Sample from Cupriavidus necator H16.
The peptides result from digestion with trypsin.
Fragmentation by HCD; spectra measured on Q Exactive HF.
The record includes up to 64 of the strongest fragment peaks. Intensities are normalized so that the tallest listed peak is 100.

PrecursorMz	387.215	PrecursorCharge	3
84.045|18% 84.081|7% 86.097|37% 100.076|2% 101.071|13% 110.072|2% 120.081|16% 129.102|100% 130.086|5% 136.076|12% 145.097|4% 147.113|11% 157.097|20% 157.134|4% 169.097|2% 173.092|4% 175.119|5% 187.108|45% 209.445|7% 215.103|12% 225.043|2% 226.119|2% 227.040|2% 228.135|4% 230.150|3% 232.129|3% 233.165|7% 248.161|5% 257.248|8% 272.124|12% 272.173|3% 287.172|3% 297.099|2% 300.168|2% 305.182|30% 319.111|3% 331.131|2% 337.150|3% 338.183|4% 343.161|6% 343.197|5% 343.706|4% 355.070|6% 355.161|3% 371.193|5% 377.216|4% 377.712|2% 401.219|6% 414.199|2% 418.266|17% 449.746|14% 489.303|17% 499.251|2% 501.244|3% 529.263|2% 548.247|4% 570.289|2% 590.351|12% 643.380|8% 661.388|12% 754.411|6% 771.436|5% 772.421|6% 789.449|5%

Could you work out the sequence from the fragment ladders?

Precursor neutral mass is 1158.623 Da (m/z 387.215, charge state 3+).

y ions in order from the C-terminus, measured from water plus a proton (19.018):
y1 147.113: +128.095 = K
y2 248.161: +101.048 = T
y3 305.182: +57.021 = G
y4 418.266: +113.084 = L/I
y5 489.303: +71.037 = A
y6 590.351: +101.048 = T
y7 661.388: +71.037 = A
y8 789.449: +128.061 = Q
End of the y ladder to MH+: 370.18 = an unread stretch

In the b series, reading runs from the N-terminus and begins at a proton (1.007):
b? 157.097: +156.090 = a gap that may be R, or G + V (this step gives no order)
b? 272.124: +115.027 = D
b? 371.193: +99.069 = V
b? 499.251: +128.058 = Q
b? 570.289: +71.038 = A

Result: [156.090]DVQATALGTK, incomplete where a mass is shown. I and L are not distinguished.

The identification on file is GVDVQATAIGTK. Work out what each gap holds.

156.090 Da is GV, whose residues add up to 156.090.
Its calculated mass is 1158.624 Da, and the precursor gives 1158.623.

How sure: 0.99
Explained peaks:
84.045,Imm-Q-17
84.081,Imm-K-17
86.097,Imm-L/I
101.071,Imm-Q
129.102,a2
130.086,y1-17
145.097,internal-AT-28
147.113,y1
157.097,b2
173.092,internal-AT
187.108,internal-VD-28
215.103,internal-VD
228.135,internal-VQ
230.150,y2-18
248.161,y2
272.124,b3
287.172,y3-18
305.182,y3
343.161,internal-DVQ
343.197,a4
371.193,b4
414.199,internal-DVQA
418.266,y4
489.303,y5
499.251,b5
570.289,b6
590.351,y6
643.380,y7-18
661.388,y7
771.436,y8-18
772.421,y8-17
789.449,y8